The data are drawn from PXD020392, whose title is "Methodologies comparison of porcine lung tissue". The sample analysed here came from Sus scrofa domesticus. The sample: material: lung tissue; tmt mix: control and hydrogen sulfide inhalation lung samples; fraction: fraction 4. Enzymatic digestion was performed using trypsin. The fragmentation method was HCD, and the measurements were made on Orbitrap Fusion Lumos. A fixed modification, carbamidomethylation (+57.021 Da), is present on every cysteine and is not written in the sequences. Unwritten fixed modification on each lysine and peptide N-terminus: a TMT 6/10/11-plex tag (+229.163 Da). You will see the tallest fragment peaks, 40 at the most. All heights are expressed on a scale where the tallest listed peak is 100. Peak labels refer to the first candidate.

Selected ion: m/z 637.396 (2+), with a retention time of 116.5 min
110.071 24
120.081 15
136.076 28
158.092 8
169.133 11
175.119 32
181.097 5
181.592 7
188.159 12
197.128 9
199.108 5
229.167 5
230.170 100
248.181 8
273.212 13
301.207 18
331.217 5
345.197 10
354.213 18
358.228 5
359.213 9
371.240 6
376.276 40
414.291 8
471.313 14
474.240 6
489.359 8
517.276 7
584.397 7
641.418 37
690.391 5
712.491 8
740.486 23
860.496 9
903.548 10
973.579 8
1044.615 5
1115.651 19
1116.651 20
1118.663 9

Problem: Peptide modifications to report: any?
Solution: No.

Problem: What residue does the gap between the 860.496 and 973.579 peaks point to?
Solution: Here the gap is 113.083, a match for leucine or isoleucine (L/I) with its residue mass of 113.084.

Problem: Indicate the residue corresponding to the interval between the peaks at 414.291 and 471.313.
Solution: Taking the difference yields 57.022, in agreement with glycine (G), residue mass 57.021.

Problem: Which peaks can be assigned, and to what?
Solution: {"175.119": "y1 +R", "371.240": "y3 +PV", "690.391": "y6 +GVY", "860.496": "y8 +GI", "973.579": "y9 +L", "301.207": "b1 +A", "414.291": "b2 +L", "471.313": "b3 +G", "584.397": "b4 +I", "641.418": "b5 +G", "740.486": "b6 +V", "903.548": "b7 +Y", "158.092": "y1-NH3", "354.213": "y3-NH3", "517.276": "y4-NH3", "273.212": "a1", "712.491": "a6", "169.133": "int(PV-CO)", "197.128": "int(PV)", "136.076": "Y immonium", "230.170": "whole tag"}

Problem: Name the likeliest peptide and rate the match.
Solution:
- ALGIGVYPVR, 0.99

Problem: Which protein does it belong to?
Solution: DDHD domain-containing protein (A0A8D1S1J1), residues 1185 to 1194; the same sequence is also encoded elsewhere (other genes: 36).

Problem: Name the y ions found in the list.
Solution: y1, y3, y6, y8 and y9.